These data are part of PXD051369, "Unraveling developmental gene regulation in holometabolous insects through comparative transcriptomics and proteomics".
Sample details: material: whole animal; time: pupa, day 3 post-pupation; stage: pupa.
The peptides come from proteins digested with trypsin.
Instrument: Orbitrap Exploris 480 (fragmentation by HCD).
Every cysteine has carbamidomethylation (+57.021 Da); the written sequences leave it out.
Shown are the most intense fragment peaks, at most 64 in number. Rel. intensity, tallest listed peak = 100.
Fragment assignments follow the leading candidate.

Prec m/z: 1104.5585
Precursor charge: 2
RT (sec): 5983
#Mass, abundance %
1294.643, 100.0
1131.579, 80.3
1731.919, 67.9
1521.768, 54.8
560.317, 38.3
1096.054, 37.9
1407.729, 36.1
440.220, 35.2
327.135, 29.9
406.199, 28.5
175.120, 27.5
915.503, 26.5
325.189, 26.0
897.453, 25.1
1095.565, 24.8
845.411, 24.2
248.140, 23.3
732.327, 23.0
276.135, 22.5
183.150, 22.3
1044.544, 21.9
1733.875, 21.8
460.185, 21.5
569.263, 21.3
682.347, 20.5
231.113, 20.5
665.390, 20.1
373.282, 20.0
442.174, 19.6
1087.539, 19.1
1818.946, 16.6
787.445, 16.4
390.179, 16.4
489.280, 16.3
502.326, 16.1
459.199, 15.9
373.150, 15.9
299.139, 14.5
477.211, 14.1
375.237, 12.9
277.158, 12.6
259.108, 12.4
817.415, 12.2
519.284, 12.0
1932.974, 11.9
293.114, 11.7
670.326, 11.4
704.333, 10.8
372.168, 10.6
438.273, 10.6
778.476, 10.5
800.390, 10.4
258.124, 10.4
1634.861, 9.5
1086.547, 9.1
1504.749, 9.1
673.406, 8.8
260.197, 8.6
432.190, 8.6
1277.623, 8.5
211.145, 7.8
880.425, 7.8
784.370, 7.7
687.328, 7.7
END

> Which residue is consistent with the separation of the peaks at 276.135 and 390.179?
The observed gap, 114.044, agrees with the residue mass of asparagine (N), 114.043.

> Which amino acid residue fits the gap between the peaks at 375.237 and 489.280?
The step is 114.043; asparagine (N) has residue mass 114.043 and matches it.

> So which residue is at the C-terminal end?
Arginine, i.e. R.

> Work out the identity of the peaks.
175.120: y1 +R
375.237: y3 +SI
489.280: y4 +N
560.317: y5 +A
673.406: y6 +I
787.445: y7 +N
915.503: y8 +Q
1044.544: y9 +E
1131.579: y10 +S
1294.643: y11 +Y
1407.729: y12 +L
1521.768: y13 +N
1634.861: y14 +I
1731.919: y15 +P
1818.946: y16 +S
1932.974: y17 +N
276.135: b2 +QF
390.179: b3 +N
477.211: b4 +S
1277.623: y11-NH3
1504.749: y13-NH3
258.124: b2-H2O
259.108: b2-NH3
372.168: b3-H2O
373.150: b3-NH3
459.199: b4-H2O
460.185: b4-NH3
670.326: b6-NH3
784.370: b7-NH3
897.453: b8-NH3
248.140: a2
1096.054: precursor-NH3^2
183.150: internal PI-CO
211.145: internal PI
277.158: internal LY
325.189: internal PIN
438.273: internal PINL

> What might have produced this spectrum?
* QFNSPINLYSEQNIANSIR, probability 99%

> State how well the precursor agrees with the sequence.
The calculated m/z equals 1104.5558; accordingly, the error equals +2.4 ppm.

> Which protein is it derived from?
PDZ domain-containing protein (A0A8R2G881), residues 276 to 294 (not unique: other genes encoding it, 6).

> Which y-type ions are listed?
y1, y3, y4, y5, y6, y7, y8, y9, y10, y11, y12, y13, y14, y15, y16 and y17.

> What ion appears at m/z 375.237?
The ion observed at m/z 375.237 is y3. It represents the last 3 residues (SIR), charge 1+.